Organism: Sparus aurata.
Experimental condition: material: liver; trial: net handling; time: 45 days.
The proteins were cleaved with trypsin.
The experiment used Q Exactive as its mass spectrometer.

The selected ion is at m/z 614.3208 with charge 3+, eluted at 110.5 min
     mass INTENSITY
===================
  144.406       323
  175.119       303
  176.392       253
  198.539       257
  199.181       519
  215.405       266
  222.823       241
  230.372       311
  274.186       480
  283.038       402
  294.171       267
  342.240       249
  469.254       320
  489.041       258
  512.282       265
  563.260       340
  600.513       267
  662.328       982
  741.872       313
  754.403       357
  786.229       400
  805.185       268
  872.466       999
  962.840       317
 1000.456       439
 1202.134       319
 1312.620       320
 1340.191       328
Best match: AFIHWVSQPLVC[Carbamidomethyl]EVR (firm)
Modifications: carbamidomethylation on C12 | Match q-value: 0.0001 | From protein: Glutamine--tRNA ligase (QARS1, A0A671WX03)
Annotation: 175.119: y1 | 274.186: y2 | 563.260: y4 | 662.328: y5 | 872.466: y7 | 469.254: b4 | 754.403: b6